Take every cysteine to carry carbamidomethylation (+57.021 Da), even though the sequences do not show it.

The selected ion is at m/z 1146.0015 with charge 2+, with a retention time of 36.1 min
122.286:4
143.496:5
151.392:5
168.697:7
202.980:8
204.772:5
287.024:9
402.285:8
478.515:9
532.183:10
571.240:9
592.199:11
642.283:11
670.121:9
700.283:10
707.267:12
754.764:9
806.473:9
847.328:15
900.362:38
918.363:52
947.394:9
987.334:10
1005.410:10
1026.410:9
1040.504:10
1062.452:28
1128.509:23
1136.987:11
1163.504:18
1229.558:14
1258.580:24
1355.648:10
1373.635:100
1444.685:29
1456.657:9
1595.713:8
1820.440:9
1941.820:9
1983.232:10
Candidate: TAAEESEEAPLTGGLQTQSCDP (probable)
Precursor mass error: -1.0 ppm
Share of listed intensity explained: 67%
Residues the ladder does not order: T1-E8, P10-L11, G13-L15, T17-P22
Interpreted peaks:
* 707.267 = y6
* 1062.452 = y10
* 1163.504 = y11
* 1373.635 = y13
* 1444.685 = y14
* 847.328 = b8
* 918.363 = b9
* 1128.509 = b11
* 1229.558 = b12
* 1456.657 = b15
* 1258.580 = y12-H2O
* 1355.648 = y13-H2O
* 571.240 = b6-H2O
* 700.283 = b7-H2O
* 900.362 = b9-H2O
* 1136.987 = p-H2O(2+)

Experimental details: Conditions of this sample: run type: standard. The method of fragmentation was HCD. Source: synthetic peptides.